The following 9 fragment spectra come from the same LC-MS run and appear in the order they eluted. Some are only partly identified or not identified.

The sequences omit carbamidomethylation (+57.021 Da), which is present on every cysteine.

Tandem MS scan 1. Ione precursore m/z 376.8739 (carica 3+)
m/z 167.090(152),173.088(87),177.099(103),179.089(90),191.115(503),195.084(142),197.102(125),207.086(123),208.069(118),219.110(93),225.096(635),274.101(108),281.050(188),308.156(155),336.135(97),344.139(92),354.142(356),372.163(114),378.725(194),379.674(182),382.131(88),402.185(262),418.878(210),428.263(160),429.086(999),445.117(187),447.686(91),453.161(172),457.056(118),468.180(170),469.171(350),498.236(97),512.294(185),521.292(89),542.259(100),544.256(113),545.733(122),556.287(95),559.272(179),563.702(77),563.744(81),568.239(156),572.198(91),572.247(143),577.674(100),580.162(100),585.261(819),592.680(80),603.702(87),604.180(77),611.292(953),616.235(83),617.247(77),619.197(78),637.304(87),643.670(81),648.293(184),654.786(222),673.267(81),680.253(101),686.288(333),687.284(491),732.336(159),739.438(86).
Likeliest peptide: SGEVGGLTRPR, 90%
Fragment annotation: b3 = 274.101; y7++ = 378.725; y8++ = 428.263; y4-NH3 = 512.294; y10++ = 521.292

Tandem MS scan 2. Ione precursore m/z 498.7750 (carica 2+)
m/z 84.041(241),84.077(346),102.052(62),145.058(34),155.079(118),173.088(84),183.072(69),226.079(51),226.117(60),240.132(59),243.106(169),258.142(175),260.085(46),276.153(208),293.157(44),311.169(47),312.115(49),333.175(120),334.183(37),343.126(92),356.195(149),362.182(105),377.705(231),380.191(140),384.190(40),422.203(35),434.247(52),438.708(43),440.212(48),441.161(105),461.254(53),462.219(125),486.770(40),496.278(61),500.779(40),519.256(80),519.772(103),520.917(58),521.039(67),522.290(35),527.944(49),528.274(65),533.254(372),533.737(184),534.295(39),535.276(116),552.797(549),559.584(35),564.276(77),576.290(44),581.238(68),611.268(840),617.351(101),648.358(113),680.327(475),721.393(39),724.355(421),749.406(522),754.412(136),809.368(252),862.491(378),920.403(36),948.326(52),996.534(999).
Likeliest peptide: EIHVIEEK, 90%
Fragment annotation: b4++ = 240.132; y2-H2O = 258.142; y2 = 276.153; b3-H2O = 362.182; y6++ = 377.705; b3 = 380.191; y7++ = 434.247; b4-H2O = 461.254; y5 = 617.351; b6 = 721.393; y6 = 754.412; p = 996.534

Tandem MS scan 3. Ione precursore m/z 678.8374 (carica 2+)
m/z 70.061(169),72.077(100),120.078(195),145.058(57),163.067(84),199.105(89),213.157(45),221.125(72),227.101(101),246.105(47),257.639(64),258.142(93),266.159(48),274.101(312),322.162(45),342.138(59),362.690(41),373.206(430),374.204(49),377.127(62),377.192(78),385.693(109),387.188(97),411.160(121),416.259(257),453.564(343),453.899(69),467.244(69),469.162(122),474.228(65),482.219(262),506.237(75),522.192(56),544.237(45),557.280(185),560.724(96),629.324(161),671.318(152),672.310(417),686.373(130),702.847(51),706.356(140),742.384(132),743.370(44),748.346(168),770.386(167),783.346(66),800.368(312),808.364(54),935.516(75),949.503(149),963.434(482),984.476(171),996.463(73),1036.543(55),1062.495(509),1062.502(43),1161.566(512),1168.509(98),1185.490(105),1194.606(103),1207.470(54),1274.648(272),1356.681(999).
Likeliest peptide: HKEFEVVDPEK, 90%
Fragment annotation: imm(F) = 120.078; y2-H2O = 258.142; b2 = 266.159; y3 = 373.206; b3-H2O = 377.192; b6++ = 385.693; b5 = 671.318; y6 = 686.373; a6 = 742.384; b6 = 770.386; b8 = 984.476; p = 1356.681

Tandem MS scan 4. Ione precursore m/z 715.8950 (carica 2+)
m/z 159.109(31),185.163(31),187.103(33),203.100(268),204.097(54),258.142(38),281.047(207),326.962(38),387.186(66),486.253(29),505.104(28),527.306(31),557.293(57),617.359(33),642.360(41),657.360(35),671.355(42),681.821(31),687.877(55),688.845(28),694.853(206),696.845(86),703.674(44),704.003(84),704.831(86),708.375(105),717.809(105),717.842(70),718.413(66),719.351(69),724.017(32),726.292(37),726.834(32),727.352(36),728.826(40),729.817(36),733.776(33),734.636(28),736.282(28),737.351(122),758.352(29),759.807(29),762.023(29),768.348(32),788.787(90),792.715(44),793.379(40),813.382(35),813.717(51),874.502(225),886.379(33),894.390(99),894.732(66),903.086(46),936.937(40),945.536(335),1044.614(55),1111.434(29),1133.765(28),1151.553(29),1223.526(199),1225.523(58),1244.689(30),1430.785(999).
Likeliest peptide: SVAEVAGVTEVTIR, 99%
Fragment annotation: b3 = 258.142; b4 = 387.186; b5 = 486.253; b6 = 557.293; y5 = 617.359; y6 = 718.413; y8 = 874.502; y9 = 945.536; y10 = 1044.614; y12 = 1244.689; p = 1430.785

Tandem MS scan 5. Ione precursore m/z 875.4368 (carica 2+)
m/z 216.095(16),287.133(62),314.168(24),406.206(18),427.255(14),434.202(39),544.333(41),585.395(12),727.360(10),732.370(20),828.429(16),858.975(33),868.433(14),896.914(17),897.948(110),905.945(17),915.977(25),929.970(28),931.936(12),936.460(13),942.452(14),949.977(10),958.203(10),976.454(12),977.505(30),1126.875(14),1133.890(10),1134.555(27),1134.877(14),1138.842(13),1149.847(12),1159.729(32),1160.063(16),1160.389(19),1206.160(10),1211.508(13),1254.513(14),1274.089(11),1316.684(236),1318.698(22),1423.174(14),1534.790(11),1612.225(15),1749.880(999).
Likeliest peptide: SQAFPIEPDNYVELK, 90%
Fragment annotation: b2 = 216.095; b3 = 287.133; a4 = 406.206; b4 = 434.202; y12++ = 732.370; y8 = 977.505; y11 = 1316.684; y13 = 1534.790

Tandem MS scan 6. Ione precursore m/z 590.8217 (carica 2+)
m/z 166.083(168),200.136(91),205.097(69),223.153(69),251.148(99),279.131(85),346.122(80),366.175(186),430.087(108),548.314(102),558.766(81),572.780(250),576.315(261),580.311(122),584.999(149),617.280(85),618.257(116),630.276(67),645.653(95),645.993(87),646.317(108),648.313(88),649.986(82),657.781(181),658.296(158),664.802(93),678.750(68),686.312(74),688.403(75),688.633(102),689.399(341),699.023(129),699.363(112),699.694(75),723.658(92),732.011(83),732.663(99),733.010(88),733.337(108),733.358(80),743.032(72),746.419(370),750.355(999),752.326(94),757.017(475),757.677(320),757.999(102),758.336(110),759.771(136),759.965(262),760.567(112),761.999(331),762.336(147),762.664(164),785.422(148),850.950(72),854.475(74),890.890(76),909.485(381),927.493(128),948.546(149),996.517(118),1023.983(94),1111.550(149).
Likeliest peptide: TMFLETLAVR, 60%
Fragment annotation: a2 = 205.097; y6 = 688.403; y8 = 948.546

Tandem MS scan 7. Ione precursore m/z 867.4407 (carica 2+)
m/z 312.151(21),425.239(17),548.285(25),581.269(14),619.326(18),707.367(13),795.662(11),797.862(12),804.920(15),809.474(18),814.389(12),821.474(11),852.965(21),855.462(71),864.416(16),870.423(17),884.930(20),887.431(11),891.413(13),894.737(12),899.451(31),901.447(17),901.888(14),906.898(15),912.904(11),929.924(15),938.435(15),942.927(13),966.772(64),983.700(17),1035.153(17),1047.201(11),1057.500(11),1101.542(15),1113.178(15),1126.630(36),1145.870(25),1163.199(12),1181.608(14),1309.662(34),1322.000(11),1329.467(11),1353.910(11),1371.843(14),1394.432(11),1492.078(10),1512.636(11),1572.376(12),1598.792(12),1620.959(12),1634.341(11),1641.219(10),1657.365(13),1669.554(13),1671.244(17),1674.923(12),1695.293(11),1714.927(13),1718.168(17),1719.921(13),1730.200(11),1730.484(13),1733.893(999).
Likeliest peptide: DPVIQNFSTLPFAER, 90%
Fragment annotation: b3 = 312.151; b4 = 425.239; y5 = 619.326; b8 = 901.447; y10 = 1181.608; y11 = 1309.662; p = 1733.893

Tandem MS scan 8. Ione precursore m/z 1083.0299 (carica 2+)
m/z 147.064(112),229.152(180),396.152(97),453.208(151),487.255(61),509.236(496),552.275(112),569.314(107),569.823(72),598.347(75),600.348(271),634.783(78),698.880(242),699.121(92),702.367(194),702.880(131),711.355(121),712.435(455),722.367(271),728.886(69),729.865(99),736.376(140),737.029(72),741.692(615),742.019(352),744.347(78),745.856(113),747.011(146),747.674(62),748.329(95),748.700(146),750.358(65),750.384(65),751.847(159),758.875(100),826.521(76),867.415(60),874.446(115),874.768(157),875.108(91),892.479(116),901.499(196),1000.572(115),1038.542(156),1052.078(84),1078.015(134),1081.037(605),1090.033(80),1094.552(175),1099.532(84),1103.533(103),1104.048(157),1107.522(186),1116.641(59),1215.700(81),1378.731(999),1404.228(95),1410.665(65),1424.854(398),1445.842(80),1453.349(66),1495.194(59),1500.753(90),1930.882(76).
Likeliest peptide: ELLMAGIEEDTASFNGIGAAR, 60%
Fragment annotation: b4 = 487.255; y9-H2O = 874.446; y9 = 892.479

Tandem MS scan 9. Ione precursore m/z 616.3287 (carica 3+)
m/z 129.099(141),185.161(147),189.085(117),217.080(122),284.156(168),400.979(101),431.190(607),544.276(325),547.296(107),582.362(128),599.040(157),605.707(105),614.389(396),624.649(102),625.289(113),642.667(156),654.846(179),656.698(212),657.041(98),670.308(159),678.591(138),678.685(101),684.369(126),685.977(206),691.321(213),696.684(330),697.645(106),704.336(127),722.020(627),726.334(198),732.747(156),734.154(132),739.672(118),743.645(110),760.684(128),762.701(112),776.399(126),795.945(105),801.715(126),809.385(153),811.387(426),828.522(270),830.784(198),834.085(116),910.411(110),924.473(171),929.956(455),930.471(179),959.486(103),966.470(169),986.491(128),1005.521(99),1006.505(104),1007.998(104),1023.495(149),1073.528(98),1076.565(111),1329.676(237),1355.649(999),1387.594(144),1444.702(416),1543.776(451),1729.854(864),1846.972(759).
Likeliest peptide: VISEALSAAVMVEQFPR, 60%
Fragment annotation: y4 = 547.296; y15-NH3++ = 809.385; y8 = 1005.521; y9 = 1076.565; y12-H2O = 1329.676; p = 1846.972

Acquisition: The sample comes from Cuniculiplasma divulgatum. The study asks how the acidophilic archaeon Cuniculiplasma divulgatum responds to a short cold shock. Triplicate exponential cultures grown at 37 °C were split; one half was placed at 0 °C for 3 h while the other half stayed at 37 °C, and intracellular proteomes were compared by label-free quantification. Sample conditions: strain: S5 (JCM 30642T); material: cells; medium: modified DSMZ medium 88. Cleavage enzyme: trypsin.